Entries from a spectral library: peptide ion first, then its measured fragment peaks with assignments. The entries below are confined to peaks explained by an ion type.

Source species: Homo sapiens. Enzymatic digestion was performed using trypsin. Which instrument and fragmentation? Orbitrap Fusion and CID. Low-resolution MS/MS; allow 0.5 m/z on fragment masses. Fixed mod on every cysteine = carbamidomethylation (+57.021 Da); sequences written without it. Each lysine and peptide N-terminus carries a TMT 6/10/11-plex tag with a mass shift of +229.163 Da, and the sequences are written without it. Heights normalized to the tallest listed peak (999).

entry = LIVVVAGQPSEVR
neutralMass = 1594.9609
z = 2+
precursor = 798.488
• 343.19   319 <b1>
• 456.43   331 <b2>
• 555.46   335 <b3>
• 772.37   487 <y7>
• 773.36   234 <y7 M+1>
• 789.61   999 <prec-H2O++>
• 824.56   473 <b6>
• 825.49   303 <b6 M+1>
• 942.53   400 <y9>
• 1009.68   351 <b8>
• 1041.57   334 <y10>
• 1140.62   339 <y11>
• 1253.79   287 <y12>
$$$$
Certainty: firm, 99%